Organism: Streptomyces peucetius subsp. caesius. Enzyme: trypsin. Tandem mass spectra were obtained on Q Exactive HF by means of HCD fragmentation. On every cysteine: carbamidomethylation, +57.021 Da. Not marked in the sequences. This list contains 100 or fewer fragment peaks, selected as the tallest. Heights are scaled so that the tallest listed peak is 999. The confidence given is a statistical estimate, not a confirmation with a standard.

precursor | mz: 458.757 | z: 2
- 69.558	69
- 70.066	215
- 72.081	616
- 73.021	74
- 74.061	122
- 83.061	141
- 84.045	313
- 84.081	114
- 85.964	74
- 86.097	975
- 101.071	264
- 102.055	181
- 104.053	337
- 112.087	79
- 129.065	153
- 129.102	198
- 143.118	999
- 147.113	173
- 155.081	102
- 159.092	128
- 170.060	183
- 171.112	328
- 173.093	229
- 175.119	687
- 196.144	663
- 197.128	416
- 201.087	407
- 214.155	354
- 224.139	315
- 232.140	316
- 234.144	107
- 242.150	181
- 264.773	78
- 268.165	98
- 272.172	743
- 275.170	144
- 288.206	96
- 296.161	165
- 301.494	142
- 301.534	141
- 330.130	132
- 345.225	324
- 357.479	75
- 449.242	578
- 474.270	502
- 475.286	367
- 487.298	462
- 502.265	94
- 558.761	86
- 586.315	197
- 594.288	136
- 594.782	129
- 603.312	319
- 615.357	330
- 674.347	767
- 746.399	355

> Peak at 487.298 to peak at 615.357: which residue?
Gap 128.059: glutamine (Q), residue mass 128.059.

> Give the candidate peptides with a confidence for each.
AVMQAQLR - 0.98

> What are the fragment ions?
175.119 y1
288.206 y2
487.298 y4
615.357 y5
746.399 y6
171.112 b2
143.118 a2
72.081 imm V
84.045 imm Q-NH3
86.097 imm L/I
101.071 imm Q
104.053 imm M
112.087 imm R-NH3

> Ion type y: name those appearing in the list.
y1, y2, y4, y5 and y6.

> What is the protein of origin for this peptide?
Helix-turn-helix domain-containing protein (OGH68_20340, A0ABY6IC78), residues 201 to 208.